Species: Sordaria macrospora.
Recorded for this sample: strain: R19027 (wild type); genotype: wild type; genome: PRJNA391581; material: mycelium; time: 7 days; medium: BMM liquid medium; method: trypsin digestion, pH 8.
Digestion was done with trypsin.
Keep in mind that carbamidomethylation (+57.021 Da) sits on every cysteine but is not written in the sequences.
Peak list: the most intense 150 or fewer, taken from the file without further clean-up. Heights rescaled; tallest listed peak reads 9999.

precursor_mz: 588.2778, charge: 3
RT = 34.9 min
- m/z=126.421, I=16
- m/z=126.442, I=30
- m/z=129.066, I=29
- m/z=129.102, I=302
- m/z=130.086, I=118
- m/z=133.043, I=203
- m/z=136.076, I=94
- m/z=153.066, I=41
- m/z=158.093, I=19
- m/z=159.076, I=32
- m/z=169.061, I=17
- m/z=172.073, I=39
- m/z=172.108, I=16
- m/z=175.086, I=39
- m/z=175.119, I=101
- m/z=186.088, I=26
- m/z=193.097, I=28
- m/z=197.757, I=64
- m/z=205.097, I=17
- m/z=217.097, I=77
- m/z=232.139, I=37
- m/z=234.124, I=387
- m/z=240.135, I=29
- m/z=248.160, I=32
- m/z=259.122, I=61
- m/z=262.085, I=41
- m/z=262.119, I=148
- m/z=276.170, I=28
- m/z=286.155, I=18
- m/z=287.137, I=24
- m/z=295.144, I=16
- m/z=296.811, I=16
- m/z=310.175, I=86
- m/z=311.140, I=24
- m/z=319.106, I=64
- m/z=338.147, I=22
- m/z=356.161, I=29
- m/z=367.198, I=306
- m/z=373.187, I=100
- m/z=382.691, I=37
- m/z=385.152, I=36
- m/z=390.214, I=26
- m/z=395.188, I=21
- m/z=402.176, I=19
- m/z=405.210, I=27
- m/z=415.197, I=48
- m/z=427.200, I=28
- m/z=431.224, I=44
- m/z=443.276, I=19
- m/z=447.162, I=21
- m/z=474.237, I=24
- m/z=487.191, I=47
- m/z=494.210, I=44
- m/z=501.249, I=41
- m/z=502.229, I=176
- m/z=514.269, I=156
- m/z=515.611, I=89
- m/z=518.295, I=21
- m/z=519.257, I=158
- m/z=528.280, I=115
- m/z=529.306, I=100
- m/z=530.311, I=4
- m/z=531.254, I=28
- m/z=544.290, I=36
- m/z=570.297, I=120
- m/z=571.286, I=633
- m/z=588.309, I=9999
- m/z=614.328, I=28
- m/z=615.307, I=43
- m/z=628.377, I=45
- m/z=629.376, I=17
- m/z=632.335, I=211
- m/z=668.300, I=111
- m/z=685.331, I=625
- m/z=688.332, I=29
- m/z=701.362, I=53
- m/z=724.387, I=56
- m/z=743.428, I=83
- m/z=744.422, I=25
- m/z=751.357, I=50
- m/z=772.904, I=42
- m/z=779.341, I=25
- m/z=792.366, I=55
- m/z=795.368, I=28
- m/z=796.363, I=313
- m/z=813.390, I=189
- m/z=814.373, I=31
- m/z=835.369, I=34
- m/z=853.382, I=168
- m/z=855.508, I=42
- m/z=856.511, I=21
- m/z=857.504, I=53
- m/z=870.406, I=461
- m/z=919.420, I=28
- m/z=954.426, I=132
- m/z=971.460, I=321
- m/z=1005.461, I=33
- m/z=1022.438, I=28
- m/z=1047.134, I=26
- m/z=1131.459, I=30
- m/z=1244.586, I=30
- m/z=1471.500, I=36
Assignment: NFKELCTGQNGFGYK
Estimated confidence: 99%
Mods: only the fixed ones
Chemical formula: C78H115N21O24S
Precursor error: -1.6 ppm
Explained intensity: 33%
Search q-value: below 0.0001
Order not fixed by the main ion series: N1-F2, Y14-K15
Fragment matches: y2 310.175 | y3 367.198 | y4 514.269 | y5 571.286 | y6 685.331 | y7 813.390 | y8 870.406 | y9 971.460 | y11 1244.586 | y13 2+ 751.357 | b2 262.119 | b3 390.214 | b4 519.257 | b5 632.335 | b6 792.366 | y1-H2O 129.102 | y1-NH3 130.086 | y6-NH3 668.300 | y7-NH3 796.363 | y8-NH3 853.382 | y8-NH3 2+ 427.200 | y9-NH3 954.426 | b3-NH3 373.187 | b4-H2O 501.249 | b4-NH3 502.229 | b5-H2O 614.328 | b5-NH3 615.307 | a2 234.124 | int(GQ-CO) 158.093 | int(TG) 159.076 | int(NG) 172.073 | int(GQ) 186.088 | int(GF) 205.097 | int(CT) 262.085 | int(FK) 276.170 | int(TGQ) 287.137 | int(CTG) 319.106 | int(FKEL) 518.295 | imm(C(cam)) 133.043 | imm(Y) 136.076